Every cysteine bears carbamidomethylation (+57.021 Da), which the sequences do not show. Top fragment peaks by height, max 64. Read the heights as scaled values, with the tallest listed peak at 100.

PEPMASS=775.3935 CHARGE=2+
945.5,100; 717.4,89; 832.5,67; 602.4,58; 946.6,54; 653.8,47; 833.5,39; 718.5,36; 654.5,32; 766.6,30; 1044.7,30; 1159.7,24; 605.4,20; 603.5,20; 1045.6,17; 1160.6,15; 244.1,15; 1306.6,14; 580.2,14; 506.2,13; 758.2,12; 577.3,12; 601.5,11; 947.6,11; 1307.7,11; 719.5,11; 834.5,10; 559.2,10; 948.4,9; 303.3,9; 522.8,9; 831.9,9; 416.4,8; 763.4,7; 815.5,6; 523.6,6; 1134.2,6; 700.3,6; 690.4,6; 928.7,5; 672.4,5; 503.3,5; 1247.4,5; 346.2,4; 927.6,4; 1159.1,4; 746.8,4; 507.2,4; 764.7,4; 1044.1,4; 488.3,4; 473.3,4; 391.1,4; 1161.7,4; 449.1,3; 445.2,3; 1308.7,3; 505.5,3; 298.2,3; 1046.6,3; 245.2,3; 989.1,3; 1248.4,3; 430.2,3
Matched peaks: b2 (244.1), y2 (303.3), y3 (416.4), y7++ (473.3), b4-H2O (488.3), b4 (506.2), b4 isotope (507.2), y8++ (522.8), a5 (577.3), y9++ (580.2), y4 (602.4), y4 isotope (603.5), b5 (605.4), y10++ (653.8), a6 (690.4), y5 (717.4), prec-H2O++ (766.6), y6 (832.5), y7-H2O (927.6), y7 (945.5), y7 isotope (946.6), y8 (1044.7), y8 isotope (1045.6), y9 (1159.7), y9 isotope (1160.6), y10 (1306.6), y10 isotope (1307.7)
Candidate: GWFDVLDDWLKR
ID confidence: very high, 99%
Competing matches: none
PTMs: none | Chemical formula: C74H104N18O19 | Mass error: -0.0 ppm | Neutral mass: 1548.772 Da | Residues whose order the peaks leave open: G1-W2, K11-R12

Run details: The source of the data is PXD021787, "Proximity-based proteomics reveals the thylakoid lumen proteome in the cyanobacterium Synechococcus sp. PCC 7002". Organisms in this study: Synechococcus sp. and Picosynechococcus sp. PCC 7002. In vivo biotin-phenol/H2O2 labelling, bead-beating lysis in RIPA buffer, streptavidin bead enrichment, on-bead trypsin digestion, STAGE-tip desalting; nanoLC on BEH C18 with a 160 min gradient, Q Exactive HF-X top-12 DDA; MaxQuant LFQ. Experimental condition: strain: PCC 7002; material: cells; medium: A+ medium, 37 °C, continuous light; treatment: biotin-phenol 2.5 mM 30 min then H2O2 10 mM 1 min (APEX2 labelling); extract: streptavidin enrichment of biotinylated proteins, on-bead trypsin digest. The peptides come from proteins digested with trypsin. Which instrument? Q Exactive HF-X. Fragments were measured at unit resolution, so match them within 0.5 m/z.